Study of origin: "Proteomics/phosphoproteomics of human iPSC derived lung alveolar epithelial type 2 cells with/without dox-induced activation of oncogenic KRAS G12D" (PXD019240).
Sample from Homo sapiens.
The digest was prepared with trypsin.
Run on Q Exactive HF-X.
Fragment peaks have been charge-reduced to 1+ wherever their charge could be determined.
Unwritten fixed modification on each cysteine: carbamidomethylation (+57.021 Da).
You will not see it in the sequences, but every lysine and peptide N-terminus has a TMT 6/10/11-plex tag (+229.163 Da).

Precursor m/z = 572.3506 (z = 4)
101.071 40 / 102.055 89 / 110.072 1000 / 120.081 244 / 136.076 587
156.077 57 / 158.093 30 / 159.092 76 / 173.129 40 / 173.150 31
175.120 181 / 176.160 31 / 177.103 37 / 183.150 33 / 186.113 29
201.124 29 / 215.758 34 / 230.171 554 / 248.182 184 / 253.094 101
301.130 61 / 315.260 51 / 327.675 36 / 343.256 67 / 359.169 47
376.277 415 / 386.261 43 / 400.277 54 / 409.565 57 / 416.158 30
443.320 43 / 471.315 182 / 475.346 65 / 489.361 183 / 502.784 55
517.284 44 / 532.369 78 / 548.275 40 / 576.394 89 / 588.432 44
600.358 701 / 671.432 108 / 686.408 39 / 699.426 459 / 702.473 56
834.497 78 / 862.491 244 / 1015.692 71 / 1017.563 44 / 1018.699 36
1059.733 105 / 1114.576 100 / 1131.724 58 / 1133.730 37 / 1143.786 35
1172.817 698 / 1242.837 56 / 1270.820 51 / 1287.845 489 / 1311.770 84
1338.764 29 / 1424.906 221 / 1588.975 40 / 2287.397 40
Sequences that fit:
1. IGAEVYHN(+0.98)LKNVIK [99%]
Modifications: deamidation on N8 | Elemental formula: C97[13C]12H179N22[15N]3O27 | Monoisotopic mass: 2285.3716 Da | Backbone bonds with an ion: 13 of 13 | Organism: Homo sapiens
Explained peaks:
- E immonium, 102.055
- H immonium, 110.072
- Y immonium, 136.076
- tag ion, 230.171
- int(HN(+0.98)), 253.094
- int(YH), 301.130
- a1, 315.260
- b1, 343.256
- y1, 376.277
- b2, 400.277
- int(YHN(+0.98)), 416.158
- a3, 443.320
- b3, 471.315
- y2, 489.361
- y3, 588.432
- b4, 600.358
- a5, 671.432
- b5, 699.426
- y4, 702.473
- a6, 834.497
- b6, 862.491
- y5, 1059.733
- b8, 1114.576
- y6, 1172.817
- y7-NH3, 1270.820
- y7, 1287.845
- y8, 1424.906